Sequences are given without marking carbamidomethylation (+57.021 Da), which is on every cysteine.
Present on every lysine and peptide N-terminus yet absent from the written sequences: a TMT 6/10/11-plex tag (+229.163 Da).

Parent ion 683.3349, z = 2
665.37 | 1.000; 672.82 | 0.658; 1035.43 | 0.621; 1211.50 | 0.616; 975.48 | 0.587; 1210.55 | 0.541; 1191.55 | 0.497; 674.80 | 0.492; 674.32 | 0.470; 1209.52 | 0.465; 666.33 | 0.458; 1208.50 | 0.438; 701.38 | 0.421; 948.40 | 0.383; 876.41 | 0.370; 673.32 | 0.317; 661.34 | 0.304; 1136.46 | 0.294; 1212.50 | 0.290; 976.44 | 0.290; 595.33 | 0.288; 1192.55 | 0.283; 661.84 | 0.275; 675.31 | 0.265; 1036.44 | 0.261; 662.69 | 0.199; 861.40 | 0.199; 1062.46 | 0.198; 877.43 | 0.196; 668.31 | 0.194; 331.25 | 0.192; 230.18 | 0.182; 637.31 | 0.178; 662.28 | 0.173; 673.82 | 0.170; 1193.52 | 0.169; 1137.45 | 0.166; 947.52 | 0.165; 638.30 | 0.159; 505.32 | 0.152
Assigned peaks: 701.38: y6 | 861.40: y7 | 948.40: y8 | 1035.43: y9 | 331.25: b1 | 505.32: b3 | 665.37: b4 | 876.41: b6 | 975.48: b7 | 1062.46: b8 | 1191.55: b9 | 637.31: a4 | 947.52: a7 | 674.80: precursor-H2O++ | 666.33: b4 isotope | 877.43: b6 isotope | 976.44: b7 isotope | 1036.44: y9 isotope | 1192.55: b9 isotope
Candidates, best first:
1. TSSCPNVSER [0.99]
Elemental formula: C51[13C]4H93N16[15N]O21S
Precursor mass error: -0.3 ppm
Matched intensity: 51%
Backbone bonds with an ion: 8 of 9
Observed mass: 1364.655 Da
Specificity: one end was not made by the enzyme

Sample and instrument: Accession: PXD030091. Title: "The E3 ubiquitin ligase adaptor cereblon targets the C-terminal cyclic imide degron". Organisms in this study: Homo sapiens and Bos taurus. Sample details: material: eye lens; extract: tryptic peptides, high-pH reversed-phase fraction; fraction: 4. Digest: trypsin. The measurements used Orbitrap Fusion Lumos as the mass spectrometer and CID for fragmentation. Fragment masses are of low resolution, good to about 0.5 m/z.